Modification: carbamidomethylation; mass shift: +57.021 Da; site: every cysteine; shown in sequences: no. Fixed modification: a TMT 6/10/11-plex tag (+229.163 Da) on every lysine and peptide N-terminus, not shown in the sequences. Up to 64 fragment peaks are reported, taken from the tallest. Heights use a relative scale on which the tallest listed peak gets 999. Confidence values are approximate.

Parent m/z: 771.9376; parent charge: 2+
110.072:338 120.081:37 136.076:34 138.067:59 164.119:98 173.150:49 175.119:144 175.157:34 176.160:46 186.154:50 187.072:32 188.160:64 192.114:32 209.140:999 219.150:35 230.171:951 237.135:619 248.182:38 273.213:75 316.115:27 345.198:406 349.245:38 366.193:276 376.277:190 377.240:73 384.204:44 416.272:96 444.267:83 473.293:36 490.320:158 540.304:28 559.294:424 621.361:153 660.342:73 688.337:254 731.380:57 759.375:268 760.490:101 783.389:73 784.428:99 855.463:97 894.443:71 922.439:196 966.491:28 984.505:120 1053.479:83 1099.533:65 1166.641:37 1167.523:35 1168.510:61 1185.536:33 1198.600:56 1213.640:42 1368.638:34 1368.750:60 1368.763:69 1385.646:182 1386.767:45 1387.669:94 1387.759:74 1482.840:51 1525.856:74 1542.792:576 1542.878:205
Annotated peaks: 175.119 y1 | 760.490 y4 | 1166.641 y7 | 377.240 b1 | 540.304 b2 | 783.389 b4 | 1368.750 b7 | 349.245 a1 | 1542.878 prec | 120.081 imm. F | 136.076 imm. Y | 230.171 cleaved tag
Plausible peptides:
  FYQDLKDR (90%)
Modified residues: only the fixed ones; Share of listed intensity explained: 20%; Bonds covered: 4 of 7; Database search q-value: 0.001; Protein: Mesencephalic astrocyte-derived neurotrophic factor (MANF, P55145); Species: Homo sapiens; Measured neutral mass: 1541.861 Da; Order not fixed by the main ion series: Q3-D4, L5-D7

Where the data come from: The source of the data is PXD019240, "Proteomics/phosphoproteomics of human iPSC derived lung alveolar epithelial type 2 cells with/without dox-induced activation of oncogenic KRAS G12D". This sample is of Homo sapiens origin. Conditions of this sample: strain: iPSC line with NKX2-1 GFP and SFTPC tdTomato reporters; material: iPSC-derived alveolar epithelial type 2 cells; genotype: doxycycline-inducible KRAS G12D in AAVS1; extract: whole proteome; tmt mix: doxycycline vs vehicle. The sample was digested using trypsin. Acquisition instrument: Q Exactive HF-X. Charge deconvolution was applied to those fragments whose charge was readable.